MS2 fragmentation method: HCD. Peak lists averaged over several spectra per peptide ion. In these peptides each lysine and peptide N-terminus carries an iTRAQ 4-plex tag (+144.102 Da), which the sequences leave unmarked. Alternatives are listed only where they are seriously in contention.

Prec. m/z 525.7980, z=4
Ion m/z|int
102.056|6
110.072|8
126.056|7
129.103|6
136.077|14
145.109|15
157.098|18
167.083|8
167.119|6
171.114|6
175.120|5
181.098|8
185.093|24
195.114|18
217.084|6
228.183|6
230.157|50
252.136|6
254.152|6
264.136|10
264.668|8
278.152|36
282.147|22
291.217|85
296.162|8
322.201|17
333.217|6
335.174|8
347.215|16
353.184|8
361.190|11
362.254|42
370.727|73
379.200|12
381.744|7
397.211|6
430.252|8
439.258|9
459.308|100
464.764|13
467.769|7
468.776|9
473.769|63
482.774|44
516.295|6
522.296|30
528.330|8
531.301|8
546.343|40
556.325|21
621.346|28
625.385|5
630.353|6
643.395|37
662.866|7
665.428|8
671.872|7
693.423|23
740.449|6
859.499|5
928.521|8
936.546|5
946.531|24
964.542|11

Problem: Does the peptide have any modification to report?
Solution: No modifications to list.

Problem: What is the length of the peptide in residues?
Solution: 16 amino acid residues.

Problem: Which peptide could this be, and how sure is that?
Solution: EKFPSSPPTTPPSPAK - 99%

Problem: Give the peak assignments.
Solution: y1 +K (291.217) | y2 +A (362.254) | y3 +P (459.308) | y3++ (230.157) | y5 +PS (643.395) | y5++ (322.201) | y6 +P (740.449) | y6++ (370.727) | b3 +EKF (693.423) | b3++ (347.215) | b5++ +PS (439.258) | b6 +S (964.542) | b6++ (482.774) | b7++ +P (531.301) | b9++ +PT (630.353) | y4-H2O (528.330) | y5-H2O (625.385) | b5-H2O (859.499) | b5-H2O++ (430.252) | b6-H2O (946.531) | b6-H2O++ (473.769) | b7-H2O++ (522.296) | b9-H2O++ (621.346) | b10-H2O++ (671.872) | a3 (665.428) | a6 (936.546) | int(PS-CO) (157.098) | int(PS-H2O) (167.083) | int(PP-CO) (167.119) | int(PS) (185.093) | int(PP) (195.114) | int(SPP-H2O) (264.136) | int(PPT-H2O) (278.152) | int(SPP) (282.147) | int(PPT) (296.162) | int(PSPA) (353.184) | int(PPSP) (379.200) | int(PPTT) (397.211) | imm. E (102.056) | intact tag (145.109)

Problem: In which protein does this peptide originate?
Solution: Merozoite surface protein 1 (MSP1, Q8I0U8), residues 1471 to 1486.

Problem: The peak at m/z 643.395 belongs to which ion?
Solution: Assignment for m/z 643.395: y5, i.e. the last 5 residues (PSPAK), charge 1+.